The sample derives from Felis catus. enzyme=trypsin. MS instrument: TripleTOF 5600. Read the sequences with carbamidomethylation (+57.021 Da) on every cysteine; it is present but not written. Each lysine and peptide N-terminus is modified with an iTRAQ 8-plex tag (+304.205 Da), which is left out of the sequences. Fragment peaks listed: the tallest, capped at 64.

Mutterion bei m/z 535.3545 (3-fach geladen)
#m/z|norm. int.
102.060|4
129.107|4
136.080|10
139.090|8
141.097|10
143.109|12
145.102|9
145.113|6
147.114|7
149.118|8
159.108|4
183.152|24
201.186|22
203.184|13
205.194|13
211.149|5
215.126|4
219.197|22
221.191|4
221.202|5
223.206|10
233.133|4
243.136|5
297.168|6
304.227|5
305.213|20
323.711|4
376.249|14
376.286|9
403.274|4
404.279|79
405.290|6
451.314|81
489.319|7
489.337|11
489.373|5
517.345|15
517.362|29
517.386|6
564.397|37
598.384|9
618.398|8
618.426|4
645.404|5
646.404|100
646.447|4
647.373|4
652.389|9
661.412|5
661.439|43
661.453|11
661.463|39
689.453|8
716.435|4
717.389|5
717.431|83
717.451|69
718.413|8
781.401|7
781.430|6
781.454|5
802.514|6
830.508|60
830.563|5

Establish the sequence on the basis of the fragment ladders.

The precursor, m/z 535.3545 with charge state 3+, has neutral mass 1603.042 Da.

Here is the y series, read from the C-terminus and starting from water plus a proton (19.018):
y1 451.314: +432.296 = K(+304.21)
y2 564.397: +113.083 = L/I
y3 661.453: +97.056 = P
Final y -> MH+: 942.60 = an open gap

Stepping through the b ions from the N-terminus, beginning from a proton (1.007):
b1 404.279: +403.272 = V with the terminal +304.21
b2 517.362: +113.083 = L/I
b3 646.404: +129.042 = E
b4 717.451: +71.047 = A

Joining the ladders at b 717.451 and y 661.453: 226.15 = a mass that would fit L/I + L/I

Partial sequence: VLEA[226.15]PLK. Each L may be isoleucine.

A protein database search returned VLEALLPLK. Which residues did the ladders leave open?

LL weighs 226.168, for the gap of 226.15.
Calculated mass 1603.053 Da; observed 1603.042 Da.

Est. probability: 99%
Fragment assignments: 305.213: cleaved tag | 376.286: a1 | 404.279: b1 | 451.314: y1 | 489.373: a2 | 517.362: b2 | 564.397: y2 | 618.398: a3 | 646.404: b3 | 661.453: y3 | 717.451: b4 | 830.508: b5